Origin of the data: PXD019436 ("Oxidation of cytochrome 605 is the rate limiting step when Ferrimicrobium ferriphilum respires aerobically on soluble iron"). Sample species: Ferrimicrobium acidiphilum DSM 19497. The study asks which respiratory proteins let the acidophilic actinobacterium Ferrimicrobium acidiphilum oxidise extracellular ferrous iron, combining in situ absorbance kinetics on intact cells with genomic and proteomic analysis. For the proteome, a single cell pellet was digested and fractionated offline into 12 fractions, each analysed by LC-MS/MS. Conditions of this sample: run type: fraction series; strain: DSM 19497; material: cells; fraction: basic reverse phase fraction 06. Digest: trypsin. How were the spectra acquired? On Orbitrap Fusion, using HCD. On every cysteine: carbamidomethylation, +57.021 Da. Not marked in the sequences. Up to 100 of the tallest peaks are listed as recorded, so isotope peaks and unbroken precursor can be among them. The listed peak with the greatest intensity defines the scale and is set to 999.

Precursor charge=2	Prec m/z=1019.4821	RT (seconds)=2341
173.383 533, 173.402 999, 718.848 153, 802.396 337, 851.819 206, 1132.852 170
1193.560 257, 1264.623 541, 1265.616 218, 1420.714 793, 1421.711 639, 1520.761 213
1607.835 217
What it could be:
1. AGDGMSVGVAEYVAQEELGR	60%
2. something else	40%
Marked peaks: y7 at 802.40; y10 at 1193.56; y11 at 1264.62; y11 M+1 at 1265.62; y13 at 1420.71; y13 M+1 at 1421.71